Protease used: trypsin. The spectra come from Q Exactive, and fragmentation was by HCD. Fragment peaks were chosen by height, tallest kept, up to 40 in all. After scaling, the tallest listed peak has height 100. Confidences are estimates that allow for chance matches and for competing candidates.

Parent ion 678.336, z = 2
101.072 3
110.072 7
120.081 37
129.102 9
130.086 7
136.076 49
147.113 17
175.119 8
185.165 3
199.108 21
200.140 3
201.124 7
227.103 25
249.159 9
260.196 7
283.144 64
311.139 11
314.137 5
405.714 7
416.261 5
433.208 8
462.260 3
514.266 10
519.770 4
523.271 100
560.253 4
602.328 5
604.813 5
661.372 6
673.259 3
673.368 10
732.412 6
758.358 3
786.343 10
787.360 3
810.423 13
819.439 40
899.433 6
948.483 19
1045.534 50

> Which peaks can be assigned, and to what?
mz,ion
101.072,immonium Q
120.081,immonium F
129.102,y1-H2O
130.086,y1-NH3
136.076,immonium Y
147.113,y1
199.108,PE-CO internal
227.103,PE internal
260.196,y2
283.144,a2
311.139,b2
314.137,PES internal
514.266,y9-H2O²⁺
523.271,y9²⁺
661.372,y5
673.259,PESAC(+57.02)Q internal
732.412,y6
819.439,y7
948.483,y8
1045.534,y9

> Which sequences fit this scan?
FYPESAC(+57.02)QLIK
Est. probability: 0.99

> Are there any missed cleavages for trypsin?
Missed sites: 0.

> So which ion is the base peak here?
m/z 523.271: y9²⁺, the last 9 residues (PESACQLIK), charge 2+.

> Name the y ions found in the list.
y1, y2, y5, y6, y7, y8 and y9.